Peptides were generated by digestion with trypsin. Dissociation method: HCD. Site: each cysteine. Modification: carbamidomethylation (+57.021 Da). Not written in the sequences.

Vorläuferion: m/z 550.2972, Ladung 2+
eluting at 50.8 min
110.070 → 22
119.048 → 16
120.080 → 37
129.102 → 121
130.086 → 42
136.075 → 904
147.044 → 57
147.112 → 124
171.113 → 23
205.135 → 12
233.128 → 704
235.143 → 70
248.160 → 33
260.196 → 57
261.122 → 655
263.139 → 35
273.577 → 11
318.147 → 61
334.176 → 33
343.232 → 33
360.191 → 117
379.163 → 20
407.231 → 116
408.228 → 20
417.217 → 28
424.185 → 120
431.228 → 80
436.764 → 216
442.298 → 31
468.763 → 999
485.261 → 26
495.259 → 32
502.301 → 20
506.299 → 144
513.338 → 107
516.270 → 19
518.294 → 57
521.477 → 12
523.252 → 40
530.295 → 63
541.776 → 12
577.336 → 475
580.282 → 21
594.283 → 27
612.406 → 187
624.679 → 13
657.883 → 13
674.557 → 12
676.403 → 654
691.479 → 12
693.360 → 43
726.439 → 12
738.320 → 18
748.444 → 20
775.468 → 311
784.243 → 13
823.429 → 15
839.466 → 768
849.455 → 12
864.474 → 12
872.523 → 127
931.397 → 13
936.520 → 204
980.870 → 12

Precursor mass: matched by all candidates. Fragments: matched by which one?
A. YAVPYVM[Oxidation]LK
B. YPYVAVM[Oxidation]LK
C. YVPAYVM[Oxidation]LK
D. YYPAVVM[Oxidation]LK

Option B: YPYVAVM[Oxidation]LK. Count of matched b and y ions: 10 for A, 13 for B, 11 for C and 10 for D.

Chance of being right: 0.99
Assignments:
147.112 y1
260.196 y2
407.231 y3
506.299 y4
577.336 y5
676.403 y6
839.466 y7
936.520 y8
468.763 y8^2
261.122 b2
424.185 b3
523.252 b4
693.360 b6
129.102 y1-H2O
130.086 y1-NH3
343.232 y3-CH4SO
442.298 y4-CH4SO
513.338 y5-CH4SO
612.406 y6-CH4SO
775.468 y7-CH4SO
872.523 y8-CH4SO
436.764 y8-CH4SO^2
233.128 a2
495.259 a4
518.294 parent-CH4SO^2
541.776 parent-NH3^2
171.113 internal VA
235.143 internal YV-CO
263.139 internal YV
318.147 internal AVM[Oxidation]
334.176 internal YVA
360.191 internal PYV
417.217 internal VAVM[Oxidation]
431.228 internal PYVA
530.295 internal PYVAV
136.075 imm Y